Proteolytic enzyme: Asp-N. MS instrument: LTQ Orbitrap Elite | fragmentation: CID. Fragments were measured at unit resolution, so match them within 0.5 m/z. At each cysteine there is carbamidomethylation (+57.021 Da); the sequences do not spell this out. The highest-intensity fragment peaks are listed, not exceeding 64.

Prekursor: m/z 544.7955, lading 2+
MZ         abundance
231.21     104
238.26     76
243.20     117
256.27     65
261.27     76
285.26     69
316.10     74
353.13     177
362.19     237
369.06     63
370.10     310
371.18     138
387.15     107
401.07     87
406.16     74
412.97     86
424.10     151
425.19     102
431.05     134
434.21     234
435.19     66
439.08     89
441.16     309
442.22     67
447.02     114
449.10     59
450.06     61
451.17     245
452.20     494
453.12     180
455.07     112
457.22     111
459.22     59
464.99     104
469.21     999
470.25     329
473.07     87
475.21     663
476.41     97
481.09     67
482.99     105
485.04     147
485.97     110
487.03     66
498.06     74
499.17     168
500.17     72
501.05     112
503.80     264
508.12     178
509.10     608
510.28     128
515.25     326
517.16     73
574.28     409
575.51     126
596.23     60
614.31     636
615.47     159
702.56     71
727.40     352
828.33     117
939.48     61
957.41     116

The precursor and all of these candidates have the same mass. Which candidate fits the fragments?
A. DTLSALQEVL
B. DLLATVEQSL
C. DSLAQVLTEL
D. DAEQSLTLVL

C, DSLAQVLTEL.

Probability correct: 99%
Fragment ions: 261.27 -> y2, 362.19 -> y3, 475.21 -> y4, 574.28 -> y5, 316.10 -> b3, 387.15 -> b4, 515.25 -> b5, 614.31 -> b6, 727.40 -> b7, 828.33 -> b8, 957.41 -> b9, 457.22 -> y4-H2O, 369.06 -> b4-H2O, 596.23 -> b6-H2O, 939.48 -> b9-H2O, 615.47 -> b6 13C